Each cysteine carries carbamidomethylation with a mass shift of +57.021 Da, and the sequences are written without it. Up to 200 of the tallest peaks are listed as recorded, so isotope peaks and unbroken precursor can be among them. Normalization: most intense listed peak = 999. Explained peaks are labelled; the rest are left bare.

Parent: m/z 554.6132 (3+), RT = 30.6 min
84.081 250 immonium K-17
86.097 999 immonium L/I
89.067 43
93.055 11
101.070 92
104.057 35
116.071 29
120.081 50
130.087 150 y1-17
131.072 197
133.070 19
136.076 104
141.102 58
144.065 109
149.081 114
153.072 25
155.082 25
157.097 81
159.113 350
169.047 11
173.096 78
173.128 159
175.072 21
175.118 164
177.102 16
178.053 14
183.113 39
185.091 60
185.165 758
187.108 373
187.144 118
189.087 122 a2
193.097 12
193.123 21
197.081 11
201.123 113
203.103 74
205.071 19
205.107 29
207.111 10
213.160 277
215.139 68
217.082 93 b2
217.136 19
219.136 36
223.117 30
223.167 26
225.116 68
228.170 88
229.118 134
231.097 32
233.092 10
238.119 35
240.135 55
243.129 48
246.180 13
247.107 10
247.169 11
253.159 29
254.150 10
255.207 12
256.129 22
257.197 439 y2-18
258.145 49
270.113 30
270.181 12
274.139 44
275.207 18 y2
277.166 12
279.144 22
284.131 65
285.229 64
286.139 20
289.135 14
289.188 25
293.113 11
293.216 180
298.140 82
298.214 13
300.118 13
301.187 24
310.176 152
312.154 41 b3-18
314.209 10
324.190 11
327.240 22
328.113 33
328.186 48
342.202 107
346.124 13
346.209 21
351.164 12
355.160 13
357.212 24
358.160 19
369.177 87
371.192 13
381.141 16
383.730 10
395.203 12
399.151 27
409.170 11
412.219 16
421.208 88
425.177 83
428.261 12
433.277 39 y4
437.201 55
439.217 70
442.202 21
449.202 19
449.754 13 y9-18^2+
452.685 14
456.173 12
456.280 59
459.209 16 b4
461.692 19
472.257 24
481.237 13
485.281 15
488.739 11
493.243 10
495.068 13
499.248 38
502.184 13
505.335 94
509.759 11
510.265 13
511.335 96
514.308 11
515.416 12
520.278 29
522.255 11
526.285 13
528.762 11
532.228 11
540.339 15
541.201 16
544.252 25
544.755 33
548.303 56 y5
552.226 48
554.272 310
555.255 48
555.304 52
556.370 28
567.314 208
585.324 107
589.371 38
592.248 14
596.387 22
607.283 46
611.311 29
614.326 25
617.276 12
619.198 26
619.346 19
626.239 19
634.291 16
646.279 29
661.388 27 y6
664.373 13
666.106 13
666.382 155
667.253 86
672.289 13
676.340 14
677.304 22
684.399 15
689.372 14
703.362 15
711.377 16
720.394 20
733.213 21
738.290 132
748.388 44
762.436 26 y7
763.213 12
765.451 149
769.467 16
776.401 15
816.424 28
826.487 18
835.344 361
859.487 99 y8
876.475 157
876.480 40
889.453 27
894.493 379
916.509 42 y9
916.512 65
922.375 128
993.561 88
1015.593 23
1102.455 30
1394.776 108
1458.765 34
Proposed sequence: DTIEDTAGPTIDSAKK
Est. probability: 0.90
Also possible: -
Modifications: none | Mass error: +1.3 ppm | Share of listed intensity explained: 19% | Cleavages seen: 9 of 15 | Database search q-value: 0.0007 | From protein: Large ribosomal subunit protein uL18c (LOC112284267, A0A2K1KCX0) | Precursor neutral mass: 1660.818 Da | Residues whose order the peaks leave open: D1-T2, I3-E4, D5-A7, S13-A14
Likely co-fragmented peptide: LVEVVKEYK [z=2] - b2 213.160, y2 310.176, b3 342.202, y3 439.217, b5 540.339, y4 567.314, y5 666.382, y6 765.451, y7 894.493, y8 993.561

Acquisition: Sample details: organism: Physcomitrella patens. Peptides were generated by digestion with trypsin. The data come from Q Exactive.